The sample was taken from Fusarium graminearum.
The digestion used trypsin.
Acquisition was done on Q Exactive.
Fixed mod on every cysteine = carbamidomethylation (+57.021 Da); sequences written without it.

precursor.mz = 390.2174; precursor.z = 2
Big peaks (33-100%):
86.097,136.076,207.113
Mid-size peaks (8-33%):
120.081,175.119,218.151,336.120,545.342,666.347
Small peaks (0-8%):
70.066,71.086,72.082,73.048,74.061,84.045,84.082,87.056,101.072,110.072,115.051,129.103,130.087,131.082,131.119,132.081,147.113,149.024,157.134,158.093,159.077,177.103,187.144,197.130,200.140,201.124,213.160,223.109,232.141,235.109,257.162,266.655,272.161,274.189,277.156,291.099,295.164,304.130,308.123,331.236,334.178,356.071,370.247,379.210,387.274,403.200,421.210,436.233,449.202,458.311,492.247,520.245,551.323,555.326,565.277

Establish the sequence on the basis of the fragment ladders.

The precursor at m/z 390.2174, charge 2+, has a neutral mass of 778.420 Da.

Beginning at water plus a proton (19.018), read the y ions from the C-terminus:
y1 147.113: +128.095 = K
y2 218.151: +71.038 = A
y3 331.236: +113.085 = L/I
y5 551.323: +220.087 = tentatively G + Y, order unknown
y6 666.347: +115.024 = D
The gap from the last y ion to the whole peptide (MH+) is 113.08, which corresponds to L/I

The steps fix LD[220.087]LAK, where a mass stands for residues that they leave open. Mass does not tell L from I, so L stands for either.

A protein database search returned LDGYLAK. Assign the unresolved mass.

220.087 = GY (calculated 220.085)
The whole peptide comes to 778.423 Da, against 778.420 measured.

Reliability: 98%
Identified fragments:
| m/z | ion |
|---|---|
| 84.082 | Imm-K-NH3 |
| 86.097 | Imm-L/I |
| 129.103 | y1-H2O |
| 130.087 | y1-NH3 |
| 136.076 | Imm-Y |
| 147.113 | y1 |
| 200.140 | y2-H2O |
| 201.124 | a2 |
| 218.151 | y2 |
| 277.156 | YL internal |
| 331.236 | y3 |
| 334.178 | GYL internal |
| 336.120 | DGY internal |
| 421.210 | a4 |
| 449.202 | b4 |
| 551.323 | y5 |
| 666.347 | y6 |